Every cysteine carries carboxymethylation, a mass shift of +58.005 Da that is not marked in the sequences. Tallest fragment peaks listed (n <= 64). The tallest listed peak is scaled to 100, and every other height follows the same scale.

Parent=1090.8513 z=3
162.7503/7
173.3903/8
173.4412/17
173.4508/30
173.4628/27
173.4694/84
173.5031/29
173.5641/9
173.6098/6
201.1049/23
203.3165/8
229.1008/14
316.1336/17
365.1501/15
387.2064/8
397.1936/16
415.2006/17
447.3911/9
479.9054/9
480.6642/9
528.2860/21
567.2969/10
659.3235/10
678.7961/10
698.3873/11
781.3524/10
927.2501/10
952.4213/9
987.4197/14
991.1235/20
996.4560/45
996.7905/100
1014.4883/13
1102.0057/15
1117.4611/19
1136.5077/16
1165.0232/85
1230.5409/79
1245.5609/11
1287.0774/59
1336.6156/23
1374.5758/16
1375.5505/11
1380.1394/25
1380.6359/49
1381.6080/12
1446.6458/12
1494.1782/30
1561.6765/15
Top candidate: LGIPMSVLMGANIANEVADEKFCETTIGCK - 0.90
Mods: only the fixed ones; Calculated monoisotopic mass: 3269.5328 Da; Mass error: -0.2 ppm; Intensity explained: 60%; Bond coverage: 12 of 29; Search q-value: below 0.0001; Precursor neutral mass: 3269.532 Da; Stretches of unproven order: L1-I3, P4-M5, A11-I13, A14-D19, F22-I27, G28-K30
Fragment ions: internal PMS = 316.1336 | y3 = 365.1501 | internal PMSV = 415.2006 | internal PMSVL = 528.2860 | internal PMSVLM = 659.3235 | y11-H2O++ = 678.7961 | b7 = 698.3873 | y17++ = 987.4197 | y27+++ = 996.4560 | y27+++ iso1 = 996.7905 | y9 = 1117.4611 | y20++ = 1136.5077 | y21++ = 1165.0232 | y22++ = 1230.5409 | y10 = 1245.5609 | y23++ = 1287.0774 | y24++ = 1336.6156 | y11 = 1374.5758 | y25++ = 1380.1394 | y25++ iso1 = 1380.6359 | y27++ = 1494.1782

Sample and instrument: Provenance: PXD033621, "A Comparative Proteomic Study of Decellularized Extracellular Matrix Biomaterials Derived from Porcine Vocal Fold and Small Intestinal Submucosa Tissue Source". Sample from Sus scrofa. Digestion enzyme: trypsin. Spectra from Orbitrap Fusion.